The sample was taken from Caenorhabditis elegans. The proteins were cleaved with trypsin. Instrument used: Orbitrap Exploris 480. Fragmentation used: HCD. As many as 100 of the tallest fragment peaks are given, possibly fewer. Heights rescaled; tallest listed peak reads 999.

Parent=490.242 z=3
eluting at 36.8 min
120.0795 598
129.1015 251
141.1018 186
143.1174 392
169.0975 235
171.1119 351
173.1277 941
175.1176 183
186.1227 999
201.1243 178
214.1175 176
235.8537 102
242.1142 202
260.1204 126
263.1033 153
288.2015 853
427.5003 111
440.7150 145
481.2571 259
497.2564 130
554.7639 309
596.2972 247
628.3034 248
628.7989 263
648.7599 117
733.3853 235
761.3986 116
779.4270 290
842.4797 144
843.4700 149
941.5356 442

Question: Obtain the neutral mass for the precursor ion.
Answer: 1467.704 Da, found by subtracting 1.00728 from the m/z and multiplying the difference by 3.

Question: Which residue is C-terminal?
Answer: Arginine, symbol R.

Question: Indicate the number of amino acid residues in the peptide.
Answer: Length: 12 residues.

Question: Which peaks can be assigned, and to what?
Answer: {"y1": 175.1176, "y2": 288.2015, "y6": 733.3853, "y7^2": 440.7150, "y8^2": 497.2564, "y9^2": 554.7639, "y10^2": 628.3034, "b2": 214.1175, "a2": 186.1227, "int. FD": 263.1033, "F immonium": 120.0795}

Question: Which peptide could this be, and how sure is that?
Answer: NVFDLM(ox)SDKDLR
ID confidence: 0.99
Alternative assignments: none